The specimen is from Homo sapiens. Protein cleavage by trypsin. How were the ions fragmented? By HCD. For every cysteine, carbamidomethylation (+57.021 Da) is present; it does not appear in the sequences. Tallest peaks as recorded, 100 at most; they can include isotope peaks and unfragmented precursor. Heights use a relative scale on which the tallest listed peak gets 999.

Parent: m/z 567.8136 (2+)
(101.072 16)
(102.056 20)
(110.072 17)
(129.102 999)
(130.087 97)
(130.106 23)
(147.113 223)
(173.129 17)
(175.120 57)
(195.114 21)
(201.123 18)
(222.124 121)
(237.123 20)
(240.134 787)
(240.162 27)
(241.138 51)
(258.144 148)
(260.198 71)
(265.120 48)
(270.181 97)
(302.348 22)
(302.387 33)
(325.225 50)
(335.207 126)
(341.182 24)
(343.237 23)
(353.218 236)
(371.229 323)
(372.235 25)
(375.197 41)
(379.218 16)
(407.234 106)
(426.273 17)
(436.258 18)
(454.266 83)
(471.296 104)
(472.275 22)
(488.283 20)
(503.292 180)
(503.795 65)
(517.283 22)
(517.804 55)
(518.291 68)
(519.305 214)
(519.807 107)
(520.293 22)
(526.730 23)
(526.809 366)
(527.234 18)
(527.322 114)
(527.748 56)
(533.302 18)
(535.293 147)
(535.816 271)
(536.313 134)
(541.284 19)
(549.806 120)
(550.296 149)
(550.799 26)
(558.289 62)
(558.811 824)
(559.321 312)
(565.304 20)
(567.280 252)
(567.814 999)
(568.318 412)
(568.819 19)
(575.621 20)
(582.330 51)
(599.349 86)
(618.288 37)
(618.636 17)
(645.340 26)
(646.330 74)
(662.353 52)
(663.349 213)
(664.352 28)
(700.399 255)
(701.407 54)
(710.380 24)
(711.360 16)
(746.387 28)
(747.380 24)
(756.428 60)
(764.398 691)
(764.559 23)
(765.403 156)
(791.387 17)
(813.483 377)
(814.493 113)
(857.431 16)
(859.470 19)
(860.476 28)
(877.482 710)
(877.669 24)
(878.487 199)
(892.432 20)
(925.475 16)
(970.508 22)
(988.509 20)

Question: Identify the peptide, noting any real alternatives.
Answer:
#1 EKLTQQM[Oxidation]IK 99%

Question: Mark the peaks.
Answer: imm. Q = 101.072 | a1 = 102.056 | y1-H2O = 129.102 | y1-NH3 = 130.087 | y1-H2O 13C = 130.106 | y1 = 147.113 | b2-H2O = 240.134 | b2-H2O 13C = 241.138 | b2 = 258.144 | y2 = 260.198 | a3 = 343.237 | b3-H2O = 353.218 | b3 = 371.229 | b3 13C = 372.235 | y3 = 407.234 | b4-H2O = 454.266 | y4-CH4SO = 471.296 | b4 = 472.275 | y8^2 = 503.292 | y8^2 13C = 503.795 | y4-H2O = 517.283 | y4 = 535.293 | p-CH4SO^2 = 535.816 | p-CH4SO^2 13C = 536.313 | p-H2O^2 = 558.811 | p^2 = 567.814 | p^2 13C = 568.318 | p^2 13C2 = 568.819 | b5-H2O = 582.330 | y5-CH4SO = 599.349 | y5-NH3 = 646.330 | y5 = 663.349 | y5 13C = 664.352 | y6-CH4SO = 700.399 | y6-CH4SO 13C = 701.407 | b6-H2O = 710.380 | b6-NH3 = 711.360 | y6-H2O = 746.387 | y6 = 764.398 | y6 13C = 765.403 | y7-CH4SO = 813.483 | y7-CH4SO 13C = 814.493 | y7-H2O = 859.470 | y7 = 877.482 | y7 13C = 878.487 | b8-H2O = 970.508 | b8 = 988.509

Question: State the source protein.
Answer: Rho-associated protein kinase 2 (ROCK2, O75116), residues 1075 to 1083.

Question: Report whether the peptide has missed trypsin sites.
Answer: 1, C-terminal to K2.

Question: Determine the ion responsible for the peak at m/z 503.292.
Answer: m/z 503.292 represents y8^2, namely the last 8 residues (KLTQQMIK), charge 2+.